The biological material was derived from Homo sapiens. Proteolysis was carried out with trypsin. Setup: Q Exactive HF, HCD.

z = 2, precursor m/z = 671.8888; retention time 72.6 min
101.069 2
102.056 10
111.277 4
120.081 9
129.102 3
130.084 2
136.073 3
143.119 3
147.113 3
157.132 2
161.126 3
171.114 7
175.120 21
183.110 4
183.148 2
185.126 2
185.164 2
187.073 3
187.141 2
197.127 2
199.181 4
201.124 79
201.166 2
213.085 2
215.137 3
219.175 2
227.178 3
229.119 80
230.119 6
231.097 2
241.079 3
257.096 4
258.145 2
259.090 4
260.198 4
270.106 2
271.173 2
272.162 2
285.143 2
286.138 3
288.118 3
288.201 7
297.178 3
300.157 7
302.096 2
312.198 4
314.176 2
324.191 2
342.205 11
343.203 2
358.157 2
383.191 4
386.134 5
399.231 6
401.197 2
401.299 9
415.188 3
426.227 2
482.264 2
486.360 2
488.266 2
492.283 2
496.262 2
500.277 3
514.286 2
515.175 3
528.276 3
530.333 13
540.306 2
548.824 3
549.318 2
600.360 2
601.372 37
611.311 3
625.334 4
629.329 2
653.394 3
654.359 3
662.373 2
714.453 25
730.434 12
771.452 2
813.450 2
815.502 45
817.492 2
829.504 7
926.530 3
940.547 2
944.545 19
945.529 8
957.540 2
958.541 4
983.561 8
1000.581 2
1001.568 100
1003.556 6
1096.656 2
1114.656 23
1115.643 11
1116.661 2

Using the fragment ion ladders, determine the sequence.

The 2+ precursor at m/z 671.8888 corresponds to a neutral mass of 1341.763 Da.

y ions, from the C-terminus, starting at water plus a proton (19.018):
y1 175.120: +156.102 = R
y2 288.201: +113.081 = L/I
y4 530.333: +242.132 = a gap that may be E + L/I, or K + N (this step gives no order)
y5 601.372: +71.039 = A
y6 714.453: +113.081 = L/I
y7 815.502: +101.049 = T
y8 944.545: +129.043 = E
y9 1001.568: +57.023 = G
y10 1114.656: +113.088 = L/I
From the final y ion to the whole peptide (MH+): 228.11 = a gap that may be D + L/I, or E + V (this step gives no order)

b ions in order from the N-terminus, measured from a proton (1.007):
b2 229.119: +228.112 = a gap that may be D + L/I, or E + V, or M + P (this step gives no order)
b3 342.205: +113.086 = L/I
b4 399.231: +57.026 = G
b5 528.276: +129.045 = E
b 813.450: +285.174 = an unread stretch

From these steps alone: (228.112 Da)LGETLA(242.132 Da)LR. L stands for leucine or isoleucine, which have the same mass.

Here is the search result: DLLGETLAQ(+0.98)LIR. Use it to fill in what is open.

DL accounts for the 228.112 gap (calc. 228.111).
Q(+0.98)L accounts for the 242.132 gap (calc. 242.127).
The peptide's calculated mass is 1341.750 Da.

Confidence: almost certain
Annotation: y1+ at 175.120, y2+ at 288.201, y4+ at 530.333, y5+ at 601.372, y6+ at 714.453, y7+ at 815.502, y8+ at 944.545, y9+ at 1001.568, y10+ at 1114.656, b2+ at 229.119, b3+ at 342.205, b4+ at 399.231, b5+ at 528.276, b8+ at 813.450, y2-NH3+ at 271.173, y8-H2O+ at 926.530, y9-H2O+ at 983.561, y9-H2O++ at 492.283, y10-H2O+ at 1096.656, y10-H2O++ at 548.824, y10-NH3++ at 549.318, b3-H2O+ at 324.191, b6-H2O+ at 611.311, a2+ at 201.124, a5+ at 500.277, internal-LG-CO at 143.119, internal-LG at 171.114, internal-GE at 187.073, internal-LL-CO at 199.181, internal-LL at 227.178, internal-ET at 231.097, internal-GET at 288.118, internal-LGE at 300.157, internal-LAQ(+0.98) at 314.176, E immonium at 102.056